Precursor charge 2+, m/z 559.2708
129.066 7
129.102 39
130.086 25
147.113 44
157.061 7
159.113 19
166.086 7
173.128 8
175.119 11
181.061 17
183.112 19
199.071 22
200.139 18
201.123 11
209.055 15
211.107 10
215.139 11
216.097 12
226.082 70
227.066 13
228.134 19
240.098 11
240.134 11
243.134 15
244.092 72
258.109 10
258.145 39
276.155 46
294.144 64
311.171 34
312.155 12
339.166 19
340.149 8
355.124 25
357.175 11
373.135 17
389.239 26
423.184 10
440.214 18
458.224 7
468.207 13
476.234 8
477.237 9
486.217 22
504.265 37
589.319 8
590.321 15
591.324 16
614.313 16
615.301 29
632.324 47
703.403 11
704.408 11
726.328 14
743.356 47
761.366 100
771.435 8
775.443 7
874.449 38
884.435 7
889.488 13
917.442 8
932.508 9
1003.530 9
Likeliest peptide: ENIEQDIEK (secure, 99%)
Theoretical neutral mass: 1116.5299 Da
Precursor error: -2.5 ppm
Intensity explained: 67%
Bonds covered: 7 of 8
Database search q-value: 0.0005
Assigned peaks: 147.113 is y1, 276.155 is y2, 389.239 is y3, 504.265 is y4, 632.324 is y5, 761.366 is y6, 874.449 is y7, 244.092 is b2, 357.175 is b3, 486.217 is b4, 129.102 is y1-18, 130.086 is y1-17, 258.145 is y2-18, 614.313 is y5-18, 615.301 is y5-17, 743.356 is y6-18, 226.082 is b2-18, 227.066 is b2-17, 339.166 is b3-18, 340.149 is b3-17, 468.207 is b4-18, 216.097 is a2, 458.224 is a4, 200.139 is int(NI-28), 215.139 is int(IE-28), 228.134 is int(NI), 240.098 is int(EQ-18), 243.134 is int(IE), 258.109 is int(EQ), 355.124 is int(EQD-18), 373.135 is int(EQD)

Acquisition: In terms of species, the sample is from Marchantia polymorpha. The enzyme used for digestion was trypsin. Fragmentation: HCD; instrument: Orbitrap Exploris 480.